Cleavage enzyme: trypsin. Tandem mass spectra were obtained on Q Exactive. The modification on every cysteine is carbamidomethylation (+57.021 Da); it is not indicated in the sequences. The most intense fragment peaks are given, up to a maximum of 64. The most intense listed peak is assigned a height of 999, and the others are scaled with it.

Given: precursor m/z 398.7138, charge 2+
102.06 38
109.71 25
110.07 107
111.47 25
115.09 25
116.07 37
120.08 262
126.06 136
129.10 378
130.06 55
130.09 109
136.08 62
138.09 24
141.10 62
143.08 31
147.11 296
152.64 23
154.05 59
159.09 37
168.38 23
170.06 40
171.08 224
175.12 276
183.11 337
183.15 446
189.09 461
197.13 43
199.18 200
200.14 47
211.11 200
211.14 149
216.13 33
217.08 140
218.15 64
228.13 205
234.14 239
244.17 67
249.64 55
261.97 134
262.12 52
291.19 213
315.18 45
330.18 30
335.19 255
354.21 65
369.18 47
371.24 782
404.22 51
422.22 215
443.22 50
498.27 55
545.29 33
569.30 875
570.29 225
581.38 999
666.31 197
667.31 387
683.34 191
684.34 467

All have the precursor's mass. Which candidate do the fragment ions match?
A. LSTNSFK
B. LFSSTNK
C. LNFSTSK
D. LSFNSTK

C, i.e. LNFSTSK.

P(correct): 0.99
Annotated peaks: 147.11 [y1] | 234.14 [y2] | 335.19 [y3] | 422.22 [y4] | 569.30 [y5] | 683.34 [y6] | 228.13 [b2] | 129.10 [y1-H2O] | 130.09 [y1-NH3] | 216.13 [y2-H2O] | 404.22 [y4-H2O] | 666.31 [y6-NH3] | 211.11 [b2-NH3] | 200.14 [a2] | 120.08 [imm(F)]